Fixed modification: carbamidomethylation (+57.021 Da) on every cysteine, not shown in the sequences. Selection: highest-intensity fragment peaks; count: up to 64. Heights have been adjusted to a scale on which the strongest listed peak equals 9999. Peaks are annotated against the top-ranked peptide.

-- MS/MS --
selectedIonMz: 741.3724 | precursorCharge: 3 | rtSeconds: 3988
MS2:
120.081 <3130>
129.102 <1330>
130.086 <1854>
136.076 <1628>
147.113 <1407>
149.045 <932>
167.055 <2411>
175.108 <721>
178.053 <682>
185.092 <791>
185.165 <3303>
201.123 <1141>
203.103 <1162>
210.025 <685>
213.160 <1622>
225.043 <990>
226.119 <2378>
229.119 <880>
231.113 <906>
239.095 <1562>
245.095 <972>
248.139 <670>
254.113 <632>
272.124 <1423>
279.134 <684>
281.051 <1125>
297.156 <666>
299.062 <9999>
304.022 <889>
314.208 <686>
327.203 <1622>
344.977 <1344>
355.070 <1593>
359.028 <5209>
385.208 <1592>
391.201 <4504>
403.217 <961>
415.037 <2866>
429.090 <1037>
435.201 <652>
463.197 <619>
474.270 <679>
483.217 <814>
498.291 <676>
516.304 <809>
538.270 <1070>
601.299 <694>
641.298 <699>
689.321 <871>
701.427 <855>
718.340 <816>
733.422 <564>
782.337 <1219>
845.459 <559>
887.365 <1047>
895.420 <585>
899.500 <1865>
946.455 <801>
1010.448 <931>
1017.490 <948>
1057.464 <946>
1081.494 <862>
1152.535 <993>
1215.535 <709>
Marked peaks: 120.08 [Imm-F]; 129.10 [y1-H2O]; 130.09 [y1-NH3]; 147.11 [y1]; 175.11 [a2]; 185.09 [b2-H2O]; 203.10 [b2]; 272.12 [b3-H2O]; 297.16 [internal-PQA]; 314.21 [internal-SLI]; 327.20 [y3-CH4SO]; 385.21 [b4-H2O]; 391.20 [y3]; 403.22 [b4]; 474.27 [y4-CH4SO]; 483.22 [internal-PQAAD]; 498.29 [b5-H2O]; 516.30 [b5]; 538.27 [y4]; 689.32 [y12²⁺]; 718.34 [y6-CH4SO]; 782.34 [y6]; 845.46 [b8]; 895.42 [y7]; 946.46 [y8-CH4SO]; 1010.45 [y8]; 1017.49 [y9-CH4SO]; 1081.49 [y9]; 1152.54 [y10]
Possible sequences:
1. TTSLILDTPQAADLDEFPM(+15.99)K | moderate, 70%
2. anything else | very low, 30%
Neutral mass: 2221.095 Da

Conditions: The specimen is from Homo sapiens. Conditions of this sample: material: oocyte (single cell); time: metaphase II; treatment: in vivo maturation. Proteins were subjected to digestion with trypsin. Mass spectrometer Q Exactive HF, fragmentation HCD.